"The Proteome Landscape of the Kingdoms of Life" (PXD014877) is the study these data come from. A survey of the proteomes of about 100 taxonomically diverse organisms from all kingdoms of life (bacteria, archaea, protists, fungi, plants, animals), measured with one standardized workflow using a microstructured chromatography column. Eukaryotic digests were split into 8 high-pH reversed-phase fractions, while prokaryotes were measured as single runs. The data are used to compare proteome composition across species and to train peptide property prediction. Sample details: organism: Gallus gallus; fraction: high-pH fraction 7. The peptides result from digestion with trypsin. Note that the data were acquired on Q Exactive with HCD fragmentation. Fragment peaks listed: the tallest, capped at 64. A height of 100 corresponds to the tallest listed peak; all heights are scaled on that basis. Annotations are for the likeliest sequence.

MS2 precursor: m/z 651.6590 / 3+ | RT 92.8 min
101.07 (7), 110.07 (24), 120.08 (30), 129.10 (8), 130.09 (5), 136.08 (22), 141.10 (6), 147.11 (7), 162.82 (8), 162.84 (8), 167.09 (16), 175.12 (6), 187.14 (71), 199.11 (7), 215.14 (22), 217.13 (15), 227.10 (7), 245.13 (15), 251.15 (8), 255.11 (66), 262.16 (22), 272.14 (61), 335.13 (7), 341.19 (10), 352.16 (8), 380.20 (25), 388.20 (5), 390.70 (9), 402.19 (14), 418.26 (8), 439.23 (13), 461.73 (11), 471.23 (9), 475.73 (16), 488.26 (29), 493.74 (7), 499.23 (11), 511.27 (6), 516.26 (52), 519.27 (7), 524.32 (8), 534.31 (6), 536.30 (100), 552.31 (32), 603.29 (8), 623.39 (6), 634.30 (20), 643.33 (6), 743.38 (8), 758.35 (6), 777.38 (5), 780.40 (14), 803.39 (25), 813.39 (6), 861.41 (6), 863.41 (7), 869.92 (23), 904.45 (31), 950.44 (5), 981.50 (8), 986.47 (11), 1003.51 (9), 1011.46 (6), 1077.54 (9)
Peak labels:
147.11: y1 +K
341.19: y2 +H[Carbamidomethyl]
488.26: y3 +F
603.29: y4 +D
904.45: y7 +TSL
1003.51: y8 +V
777.38: y12 2+
869.92: y14 2+ +NA
215.14: b2 +TL
402.19: b7 2+
950.44: b8 +F
475.73: b8 2+
129.10: y1-H2O
130.09: y1-NH3
471.23: y3-NH3
861.41: y14-NH3 2+
519.27: b5-H2O
516.26: b9-H2O 2+
187.14: a2
110.07: immonium H
120.08: immonium F
Peptide call: TLNAHEHFVTSLDFH[Carbamidomethyl]K - 0.90
Elemental formula: C88H129N25O26
Monoisotopic mass: 1951.9541 Da
Bond coverage: 9 of 15
Stretches of unproven order: T1-L2, N3-A4, H5-H7, T10-L12